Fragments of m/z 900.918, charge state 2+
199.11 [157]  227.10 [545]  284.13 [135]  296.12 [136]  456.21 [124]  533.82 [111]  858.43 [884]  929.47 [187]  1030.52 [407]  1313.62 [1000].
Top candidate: SSSPEPGETAPAADTEVR (confidence 60%)
Precursor neutral mass: 1799.821 Da
Assignments:
  858.43 y8
  929.47 y9
  1030.52 y10
  1313.62 y13
  199.11 PE-CO internal
  227.10 PE internal
  284.13 EPG internal
  456.21 PGETA internal

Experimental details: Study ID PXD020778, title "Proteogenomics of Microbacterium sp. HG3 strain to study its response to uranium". Organism of origin: Microbacterium sp. Experimental condition: strain: HG3. Enzyme used for proteolysis: trypsin. Analysis was carried out on Q Exactive HF.